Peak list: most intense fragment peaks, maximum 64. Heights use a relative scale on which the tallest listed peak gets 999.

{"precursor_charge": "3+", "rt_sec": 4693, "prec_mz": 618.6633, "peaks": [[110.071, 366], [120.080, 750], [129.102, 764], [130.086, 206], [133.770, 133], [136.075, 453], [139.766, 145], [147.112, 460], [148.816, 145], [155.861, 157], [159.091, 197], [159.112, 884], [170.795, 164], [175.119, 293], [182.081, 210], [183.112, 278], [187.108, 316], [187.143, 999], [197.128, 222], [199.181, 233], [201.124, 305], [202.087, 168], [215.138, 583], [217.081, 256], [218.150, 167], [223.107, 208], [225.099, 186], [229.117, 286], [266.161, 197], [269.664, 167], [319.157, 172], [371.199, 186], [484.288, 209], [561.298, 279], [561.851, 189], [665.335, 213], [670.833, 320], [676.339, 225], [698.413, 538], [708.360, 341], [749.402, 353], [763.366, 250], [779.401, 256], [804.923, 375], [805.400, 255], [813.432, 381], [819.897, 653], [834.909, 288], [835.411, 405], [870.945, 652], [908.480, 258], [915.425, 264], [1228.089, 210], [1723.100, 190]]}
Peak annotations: y1 = 147.112 | y3 = 371.199 | y4 = 484.288 | y6 = 698.413 | y12++ = 749.402 | y13++ = 813.432 | y14++ = 870.945 | b2 = 229.117 | y1-H2O = 129.102 | y1-NH3 = 130.086 | y2-H2O = 266.161 | y13-NH3++ = 804.923 | a2 = 201.124 | imm. H = 110.071 | imm. W = 159.091
Ranked matches:
#1 LDQDWKEIQTLLSHK	0.99
Modifications: none
Formula: C83H132N22O26
Bonds covered: 7 of 14
Protein: Nucleolar protein 14 (NOP14, P78316)
Residues: 221-235
Organism: Homo sapiens
Neutral mass: 1852.968 Da

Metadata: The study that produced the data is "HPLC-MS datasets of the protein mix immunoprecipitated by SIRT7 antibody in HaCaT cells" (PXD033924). Organism of origin: Homo sapiens. Sample conditions: strain: HaCaT; material: keratinocyte cell lysate; medium: DMEM with 10% fetal bovine serum. Peptides were generated by digestion with trypsin. Which instrument and fragmentation? Orbitrap Fusion and HCD.